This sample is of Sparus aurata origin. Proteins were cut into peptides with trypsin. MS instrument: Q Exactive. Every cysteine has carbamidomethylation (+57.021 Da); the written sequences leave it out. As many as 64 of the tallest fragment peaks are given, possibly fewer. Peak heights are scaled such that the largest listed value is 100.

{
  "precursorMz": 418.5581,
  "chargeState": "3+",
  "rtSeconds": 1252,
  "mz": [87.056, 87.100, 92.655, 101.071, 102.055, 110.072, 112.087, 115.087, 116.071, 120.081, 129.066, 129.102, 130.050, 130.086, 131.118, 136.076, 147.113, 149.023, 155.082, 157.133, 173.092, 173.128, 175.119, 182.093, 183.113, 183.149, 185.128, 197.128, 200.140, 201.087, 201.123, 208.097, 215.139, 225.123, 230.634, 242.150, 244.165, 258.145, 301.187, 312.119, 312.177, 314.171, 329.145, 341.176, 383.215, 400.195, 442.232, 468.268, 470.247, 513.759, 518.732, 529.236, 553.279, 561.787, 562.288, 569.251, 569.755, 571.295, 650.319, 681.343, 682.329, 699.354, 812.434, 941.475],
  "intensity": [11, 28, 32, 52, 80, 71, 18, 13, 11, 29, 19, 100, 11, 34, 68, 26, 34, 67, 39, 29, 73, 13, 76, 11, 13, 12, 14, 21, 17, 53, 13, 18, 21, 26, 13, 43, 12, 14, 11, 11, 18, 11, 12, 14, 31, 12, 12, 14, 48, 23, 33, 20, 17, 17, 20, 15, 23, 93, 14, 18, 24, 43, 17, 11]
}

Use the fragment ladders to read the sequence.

With a charge of 3+, the precursor at m/z 418.5581 amounts to 1252.652 Da as a neutral molecule.

The y-ion series, read from the C-terminus, with a start of 19.018 (water plus a proton):
y1 175.119: +156.101 = R
y2 312.177: +137.058 = H
y3 383.215: +71.038 = A
y4 470.247: +87.032 = S
y5 571.295: +101.048 = T
y6 699.354: +128.059 = Q
y7 812.434: +113.080 = L/I
y8 941.475: +129.041 = E
Interval from the last y ion to the full peptide (MH+): 312.18 = possibly R + R

Here is the b series, read from the N-terminus and starting from a proton (1.007):
b2 242.150: +241.143 = possibly L/I + Q
b4 442.232: +200.082 = possibly A + E

Given the precursor mass, the b ion at 242.150 and the y ion at 941.475 break bonds that are 71.04 apart: A

These singly charged ions give only part of the sequence: <241.143>AELQTSAHR. L is written for L/I.

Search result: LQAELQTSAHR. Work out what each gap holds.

LQ accounts for the 241.143 gap (calc. 241.143).
Calculated mass 1252.652 Da; observed 1252.652 Da.

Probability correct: 99%
Fragment ions:
101.071	imm(Q)
102.055	imm(E)
110.072	imm(H)
112.087	imm(R-NH3)
175.119	y1
225.123	b2-NH3
242.150	b2
312.177	y2
314.171	internal AEL
329.145	internal QAE
341.176	y6-H2O(2+)
383.215	y3
442.232	b4
470.247	y4
553.279	y5-H2O
561.787	y10-H2O(2+)
562.288	y10-H2O(2+)+i
571.295	y5
681.343	y6-H2O
682.329	y6-NH3
699.354	y6
812.434	y7
941.475	y8